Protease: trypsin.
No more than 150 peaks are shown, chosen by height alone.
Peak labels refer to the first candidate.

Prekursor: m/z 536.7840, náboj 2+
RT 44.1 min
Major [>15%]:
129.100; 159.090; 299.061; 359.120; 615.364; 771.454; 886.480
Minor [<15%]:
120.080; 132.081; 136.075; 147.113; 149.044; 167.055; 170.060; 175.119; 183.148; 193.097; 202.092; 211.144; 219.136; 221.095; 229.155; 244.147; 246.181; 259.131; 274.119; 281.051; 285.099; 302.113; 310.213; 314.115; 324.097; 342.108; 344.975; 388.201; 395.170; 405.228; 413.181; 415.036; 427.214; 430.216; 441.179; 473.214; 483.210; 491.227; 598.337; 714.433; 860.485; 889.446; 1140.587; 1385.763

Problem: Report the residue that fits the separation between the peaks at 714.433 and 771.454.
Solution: The separation is 57.021, consistent with glycine (G) at residue mass 57.021.

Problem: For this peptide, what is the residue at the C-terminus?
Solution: R (arginine).

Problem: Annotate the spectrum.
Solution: 159.090 imm(W) | 175.119 y1 | 183.148 internal PI-CO | 211.144 internal PI | 274.119 a2 | 302.113 b2 | 310.213 internal VPI | 388.201 y3-NH3 | 405.228 y3 | 598.337 y5-NH3 | 615.364 y5 | 714.433 y6 | 771.454 y7 | 886.480 y8

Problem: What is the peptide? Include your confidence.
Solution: WDGVPIVMR, probability 0.99

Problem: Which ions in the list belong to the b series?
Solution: b2.

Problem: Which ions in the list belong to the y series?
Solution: y1, y3, y5, y6, y7 and y8.

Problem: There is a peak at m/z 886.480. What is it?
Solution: The peak at m/z 886.480 is the ion y8, which here means the last 8 residues (DGVPIVMR), charge 1+.

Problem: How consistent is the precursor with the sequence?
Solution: Error in ppm: -0.1 (calculated m/z 536.7840).